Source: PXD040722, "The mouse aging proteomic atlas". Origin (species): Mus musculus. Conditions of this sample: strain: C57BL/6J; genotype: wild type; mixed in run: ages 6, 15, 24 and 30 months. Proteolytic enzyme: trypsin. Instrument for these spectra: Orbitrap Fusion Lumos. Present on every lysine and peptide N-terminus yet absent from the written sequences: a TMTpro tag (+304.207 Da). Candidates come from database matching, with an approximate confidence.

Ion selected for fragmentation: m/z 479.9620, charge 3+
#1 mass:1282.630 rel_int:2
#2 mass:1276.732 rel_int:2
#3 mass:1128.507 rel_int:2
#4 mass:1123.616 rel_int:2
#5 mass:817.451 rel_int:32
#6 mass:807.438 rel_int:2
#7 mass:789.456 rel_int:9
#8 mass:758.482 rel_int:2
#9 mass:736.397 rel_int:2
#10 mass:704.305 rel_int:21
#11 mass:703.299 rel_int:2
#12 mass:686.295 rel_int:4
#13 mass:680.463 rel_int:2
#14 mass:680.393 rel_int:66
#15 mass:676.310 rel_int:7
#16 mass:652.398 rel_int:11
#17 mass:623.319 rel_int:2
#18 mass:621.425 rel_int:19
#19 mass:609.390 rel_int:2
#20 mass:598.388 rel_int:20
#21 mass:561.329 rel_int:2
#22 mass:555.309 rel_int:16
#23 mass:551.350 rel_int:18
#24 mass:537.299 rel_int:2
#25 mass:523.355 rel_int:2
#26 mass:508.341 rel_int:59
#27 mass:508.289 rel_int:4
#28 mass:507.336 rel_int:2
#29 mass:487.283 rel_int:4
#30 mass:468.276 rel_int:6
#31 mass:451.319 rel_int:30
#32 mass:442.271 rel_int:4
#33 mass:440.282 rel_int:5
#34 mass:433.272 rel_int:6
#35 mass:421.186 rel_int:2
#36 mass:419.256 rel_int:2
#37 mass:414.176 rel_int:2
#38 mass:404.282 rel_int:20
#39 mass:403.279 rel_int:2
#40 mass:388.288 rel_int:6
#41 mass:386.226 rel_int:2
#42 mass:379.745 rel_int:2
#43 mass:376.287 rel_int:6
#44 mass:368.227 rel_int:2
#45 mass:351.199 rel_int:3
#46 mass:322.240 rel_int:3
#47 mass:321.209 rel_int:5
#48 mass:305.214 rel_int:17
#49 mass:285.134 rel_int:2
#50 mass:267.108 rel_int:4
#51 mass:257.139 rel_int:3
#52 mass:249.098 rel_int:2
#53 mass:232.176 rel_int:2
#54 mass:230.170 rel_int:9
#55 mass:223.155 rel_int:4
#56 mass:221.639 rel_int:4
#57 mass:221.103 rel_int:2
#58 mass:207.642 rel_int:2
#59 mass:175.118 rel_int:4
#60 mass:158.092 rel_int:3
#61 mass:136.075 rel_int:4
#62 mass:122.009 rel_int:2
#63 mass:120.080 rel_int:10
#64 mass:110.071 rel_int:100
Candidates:
1. VFEHIGK [near certain]
Modified residues: only the fixed ones
Chemical formula: C55[13C]14H110N12[15N]4O16
Calculated monoisotopic mass: 1436.8637 Da
Stretches of unproven order: none
Matched peaks:
451.319: y1
508.341: y2
621.425: y3
758.482: y4
379.745: y4^2
404.282: b1
551.350: b2
680.393: b3
817.451: b4
376.287: a1
523.355: a2
652.398: a3
789.456: a4
249.098: internal-EH-18
267.108: internal-EH
414.176: internal-FEH
110.071: imm(H)
120.080: imm(F)
305.214: whole tag